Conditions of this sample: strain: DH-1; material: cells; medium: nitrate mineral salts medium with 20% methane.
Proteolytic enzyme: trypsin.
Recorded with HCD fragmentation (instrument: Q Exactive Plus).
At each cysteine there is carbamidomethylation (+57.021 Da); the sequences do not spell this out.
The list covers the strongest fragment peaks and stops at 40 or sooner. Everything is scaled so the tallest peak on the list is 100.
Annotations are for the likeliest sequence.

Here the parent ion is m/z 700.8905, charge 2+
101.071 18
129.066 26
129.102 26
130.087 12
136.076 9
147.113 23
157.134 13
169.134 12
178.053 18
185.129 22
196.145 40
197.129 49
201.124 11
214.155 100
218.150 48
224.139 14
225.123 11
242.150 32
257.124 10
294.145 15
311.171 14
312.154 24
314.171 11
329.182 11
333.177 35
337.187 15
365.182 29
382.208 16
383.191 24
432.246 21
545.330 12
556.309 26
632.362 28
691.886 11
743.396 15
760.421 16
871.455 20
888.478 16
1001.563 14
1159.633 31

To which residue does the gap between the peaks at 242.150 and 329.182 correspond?
Gap: 87.032 | Match: serine (S) | Residue mass: 87.032

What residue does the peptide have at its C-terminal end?
The residue is lysine (K).

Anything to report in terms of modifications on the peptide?
No, there is none to report.

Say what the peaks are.
y(1) +K 147.11
y(2) +A 218.15
y(3) +D 333.18
y(4) +V 432.25
y(5) +L 545.33
y(6) +S 632.36
y(7) +Q 760.42
y(8) +Q 888.48
y(9) +L 1001.56
y(11) +SA 1159.63
b(2) +QI 242.15
b(3) +S 329.18
y(1)-18 129.10
y(1)-17 130.09
y(2)-17 201.12
y(7)-17 743.40
y(8)-17 871.46
b(2)-18 224.14
b(2)-17 225.12
b(3)-18 311.17
b(3)-17 312.15
b(4)-18 382.21
b(4)-17 383.19
a(1) 101.07
a(2) 214.16
parent-18^2 691.89
AL-28 internal 157.13
AL internal 185.13
QQ internal 257.12

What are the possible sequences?
QISALQQSLVDAK, probability 0.99

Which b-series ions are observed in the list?
b2 and b3.

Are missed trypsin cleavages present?
Missed cleavages: none.